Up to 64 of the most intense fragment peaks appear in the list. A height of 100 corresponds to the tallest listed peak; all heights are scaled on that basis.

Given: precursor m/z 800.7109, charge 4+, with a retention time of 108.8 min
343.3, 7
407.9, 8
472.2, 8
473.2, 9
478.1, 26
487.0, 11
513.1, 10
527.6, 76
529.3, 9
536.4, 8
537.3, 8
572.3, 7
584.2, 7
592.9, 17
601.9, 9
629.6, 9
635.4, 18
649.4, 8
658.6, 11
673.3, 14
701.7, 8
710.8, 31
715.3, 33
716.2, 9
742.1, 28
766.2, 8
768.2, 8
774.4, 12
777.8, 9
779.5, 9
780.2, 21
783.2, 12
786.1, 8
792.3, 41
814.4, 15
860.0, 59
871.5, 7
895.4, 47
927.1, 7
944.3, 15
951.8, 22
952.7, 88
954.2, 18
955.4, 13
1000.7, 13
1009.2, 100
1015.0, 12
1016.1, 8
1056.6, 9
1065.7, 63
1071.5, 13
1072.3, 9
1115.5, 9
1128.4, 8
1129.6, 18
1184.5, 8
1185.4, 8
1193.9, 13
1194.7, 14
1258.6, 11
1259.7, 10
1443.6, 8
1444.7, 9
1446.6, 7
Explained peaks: 601.9: y6++ | 658.6: y7++ +I | 779.5: y9++ +EI | 860.0: y10++ +C[Carbamidomethyl] | 895.4: y11++ +A | 951.8: y12++ +N | 710.8: y14+++ +LL | 1193.9: y17++ +GTV | 529.3: b3+ +[TMT6plex]-NGQ | 715.3: b4+ +W | 814.4: b5+ +V | 407.9: b5++ | 871.5: b6+ +G | 1071.5: b8+ +TV | 536.4: b8++ | 742.1: b12++ | 716.2: b4+ isotope | 1072.3: b8+ isotope
Best candidate: [TMT6plex]-NGQWVGTVLLNAC[Carbamidomethyl]EIIERPSK[TMT6plex]K[TMT6plex]
ID confidence: high, 99%
Modifications: a TMT 6/10/11-plex tag on the N-terminus, carbamidomethylation on C13, a TMT 6/10/11-plex tag on K21 and a TMT 6/10/11-plex tag on K22; Chemical formula: C134[13C]12H242N35[15N]3O39S; Theoretical neutral mass: 3198.8156 Da; Error: -0.3 ppm; Matched intensity: 29%; Cleavages seen: 11 of 21; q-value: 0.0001; Taxon: Mus musculus

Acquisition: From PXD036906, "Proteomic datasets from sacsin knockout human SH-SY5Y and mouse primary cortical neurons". The sample was sourced from Mus musculus. Protein digestion was performed with trypsin. Fragment ions were generated by CID. Low-resolution MS/MS; allow 0.5 m/z on fragment masses.